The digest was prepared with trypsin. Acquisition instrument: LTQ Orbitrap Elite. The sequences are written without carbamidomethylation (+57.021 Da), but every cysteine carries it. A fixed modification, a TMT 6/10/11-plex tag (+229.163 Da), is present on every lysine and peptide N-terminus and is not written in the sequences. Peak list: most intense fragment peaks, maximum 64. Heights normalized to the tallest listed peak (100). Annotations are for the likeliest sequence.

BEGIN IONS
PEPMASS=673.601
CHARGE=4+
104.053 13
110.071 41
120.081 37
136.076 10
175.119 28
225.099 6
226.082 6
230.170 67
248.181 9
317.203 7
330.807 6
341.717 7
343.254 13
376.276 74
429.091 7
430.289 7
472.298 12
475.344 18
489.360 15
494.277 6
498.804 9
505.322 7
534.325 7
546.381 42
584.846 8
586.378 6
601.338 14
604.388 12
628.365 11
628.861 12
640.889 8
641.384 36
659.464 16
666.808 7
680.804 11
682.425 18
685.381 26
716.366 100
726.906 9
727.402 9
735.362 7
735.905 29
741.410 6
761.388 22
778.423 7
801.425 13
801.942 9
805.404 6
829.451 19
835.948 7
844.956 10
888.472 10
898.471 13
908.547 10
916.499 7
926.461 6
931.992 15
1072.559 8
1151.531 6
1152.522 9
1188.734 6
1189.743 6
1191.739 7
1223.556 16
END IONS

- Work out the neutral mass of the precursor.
  That works out to 2690.375 Da: (m/z − 1.00728) × 4.

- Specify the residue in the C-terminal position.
  Arginine, symbol R.

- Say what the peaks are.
  * 175.119 = y1
* 682.425 = y6
* 341.717 = y6++
* 498.804 = y9++
* 534.325 = y10++
* 584.846 = y11++
* 628.365 = y12++
* 685.381 = y13++
* 735.905 = y14++
* 801.425 = y15++
* 343.254 = b1
* 472.298 = b2
* 601.338 = b3
* 716.366 = b4
* 829.451 = b5
* 726.906 = y14-H2O++
* 898.471 = b6-H2O
* 104.053 = imm. M
* 230.170 = intact tag
* 628.861 = y12++ M+1
* 727.402 = y14-H2O++ M+1

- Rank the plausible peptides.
  LEEDISSSMTNSTAASRPPVTLR
Certainty: 99%

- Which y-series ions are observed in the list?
  y1, y6, y9, y10, y11, y12, y13, y14 and y15.

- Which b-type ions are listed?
  b1, b2, b3, b4 and b5.

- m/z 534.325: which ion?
  The signal at m/z 534.325 is annotated y10++: the last 10 residues (AASRPPVTLR), charge 2+.

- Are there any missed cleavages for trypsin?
  No missed sites.